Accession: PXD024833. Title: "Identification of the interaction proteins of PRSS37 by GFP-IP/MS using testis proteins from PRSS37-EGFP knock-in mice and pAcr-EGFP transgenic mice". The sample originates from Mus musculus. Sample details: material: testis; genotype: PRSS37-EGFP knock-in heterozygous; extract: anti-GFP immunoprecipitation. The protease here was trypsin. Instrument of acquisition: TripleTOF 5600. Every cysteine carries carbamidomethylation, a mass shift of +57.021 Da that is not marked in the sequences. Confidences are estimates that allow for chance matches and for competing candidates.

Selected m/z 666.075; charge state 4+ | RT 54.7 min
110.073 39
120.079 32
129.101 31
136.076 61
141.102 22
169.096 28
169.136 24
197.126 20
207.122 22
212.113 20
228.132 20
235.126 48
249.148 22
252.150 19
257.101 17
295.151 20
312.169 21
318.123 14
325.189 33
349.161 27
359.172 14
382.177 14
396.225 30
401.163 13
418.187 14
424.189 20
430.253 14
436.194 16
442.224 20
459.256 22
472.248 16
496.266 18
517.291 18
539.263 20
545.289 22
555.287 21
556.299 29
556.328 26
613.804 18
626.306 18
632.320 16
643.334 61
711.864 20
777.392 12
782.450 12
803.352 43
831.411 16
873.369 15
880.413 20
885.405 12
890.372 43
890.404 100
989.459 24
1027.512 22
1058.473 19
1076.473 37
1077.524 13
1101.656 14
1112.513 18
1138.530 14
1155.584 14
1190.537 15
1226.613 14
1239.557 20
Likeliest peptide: APVQFTFSPHGGPVYSVSCSPFHR, highly likely
Intensity explained: 49%
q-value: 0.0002
Source protein: Cytoplasmic dynein 2 intermediate chain 2 (Dync2i2, Q5U4F6)
Residues: 383-406
Protein's organism: Mus musculus
Measured neutral mass: 2660.271 Da
Order not shown by the fragments: A1-P2, V3-Q4, F5-G12, P13-V14, P21-R24
Fragment ions: 110.073 (immonium H), 120.079 (immonium F), 136.076 (immonium Y), 141.102 (a2), 169.096 (b2), 295.151 (y2-17), 325.189 (int(PVQ)), 349.161 (int(PHGG)), 396.225 (b4), 442.224 (y3-17), 539.263 (y4-17), 556.299 (y4), 613.804 (b12(2+)), 626.306 (y5-17), 643.334 (y5), 711.864 (b14(2+)), 803.352 (y6), 873.369 (y7-17), 890.404 (y7), 989.459 (y8), 1058.473 (y9-18), 1076.473 (y9), 1226.613 (b12), 1239.557 (y10)